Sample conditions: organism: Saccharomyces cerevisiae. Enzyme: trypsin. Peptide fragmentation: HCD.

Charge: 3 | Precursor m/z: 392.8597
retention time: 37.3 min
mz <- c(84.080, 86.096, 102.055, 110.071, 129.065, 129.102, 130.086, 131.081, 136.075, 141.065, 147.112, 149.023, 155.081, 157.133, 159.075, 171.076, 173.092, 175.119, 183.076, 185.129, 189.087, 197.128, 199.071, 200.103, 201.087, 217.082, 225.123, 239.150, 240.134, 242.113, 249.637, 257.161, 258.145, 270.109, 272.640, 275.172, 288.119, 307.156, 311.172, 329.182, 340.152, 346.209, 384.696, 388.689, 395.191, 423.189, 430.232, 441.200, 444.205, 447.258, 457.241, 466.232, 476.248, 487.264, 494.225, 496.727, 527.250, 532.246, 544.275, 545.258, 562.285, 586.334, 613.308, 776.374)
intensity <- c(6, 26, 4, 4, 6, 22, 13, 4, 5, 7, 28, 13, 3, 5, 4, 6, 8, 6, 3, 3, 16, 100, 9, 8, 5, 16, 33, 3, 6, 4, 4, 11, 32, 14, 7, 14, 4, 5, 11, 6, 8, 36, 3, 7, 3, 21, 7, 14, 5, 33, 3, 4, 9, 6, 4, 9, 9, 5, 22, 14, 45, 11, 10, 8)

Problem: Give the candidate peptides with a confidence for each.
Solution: IASEYHNNTK [confident, 99%]

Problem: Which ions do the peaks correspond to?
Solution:
84.080: imm. K-17
86.096: imm. L/I
102.055: imm. E
110.071: imm. H
129.102: y1-18
130.086: y1-17
136.075: imm. Y
147.112: y1
157.133: a2
173.092: y3-17^2
185.129: b2
307.156: y5^2
388.689: y6^2
444.205: y7-18^2
476.248: y4
496.727: y8^2
532.246: y9^2
613.308: y5
776.374: y6